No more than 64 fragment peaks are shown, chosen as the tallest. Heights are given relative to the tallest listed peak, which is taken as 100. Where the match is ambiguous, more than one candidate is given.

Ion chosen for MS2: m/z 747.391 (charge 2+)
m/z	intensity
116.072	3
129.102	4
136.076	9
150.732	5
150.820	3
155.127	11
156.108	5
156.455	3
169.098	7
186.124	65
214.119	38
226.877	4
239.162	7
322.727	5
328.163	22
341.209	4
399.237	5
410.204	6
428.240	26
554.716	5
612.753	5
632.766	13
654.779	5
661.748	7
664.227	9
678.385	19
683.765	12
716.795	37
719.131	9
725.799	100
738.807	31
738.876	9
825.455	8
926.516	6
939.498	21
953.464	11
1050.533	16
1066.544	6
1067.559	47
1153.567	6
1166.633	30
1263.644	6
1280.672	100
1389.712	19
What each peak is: 155.13 y1, 341.21 y2, 428.24 y3, 678.39 y5, 825.46 y6, 939.50 y7, 1067.56 y8, 1166.63 y9, 1280.67 y10, 214.12 b2, 328.16 b3, 953.46 b8, 1066.54 b9, 1050.53 y8-NH3, 1263.64 y10-NH3, 410.20 b4-NH3, 186.12 a2, 738.88 p-NH3^2+
Shortlist: {"NVNVQNFHISWK(+8.01)": 0.99}
Calculated mass: 1492.7666 Da
Explained intensity: 58%
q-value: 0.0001
Source protein: Alpha-actinin-4 (ACTN4, O43707)
Residues: 182-193
Measured neutral mass: 1492.767 Da
Stretches of unproven order: N1-V2

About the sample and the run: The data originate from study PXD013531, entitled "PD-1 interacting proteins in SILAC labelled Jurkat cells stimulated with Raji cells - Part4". The material is from Homo sapiens. Jurkat-PD-1-OST cells mixed with SILAC heavy (Lys8/Arg10) Raji cells plus SEE, lysed in n-dodecyl-β-maltoside, Strep-Tactin affinity purification, trypsin digestion; Orbitrap Fusion Lumos HCD data-dependent acquisition. Conditions of this sample: strain: Jurkat T cells with heavy-labelled Raji B cells; material: PD-1-OST affinity-purified complexes from cell lysate; extract: Strep-Tactin affinity purification. Digested with trypsin. Data acquired on Orbitrap Fusion Lumos. Charge deconvolution was applied to those fragments whose charge was readable.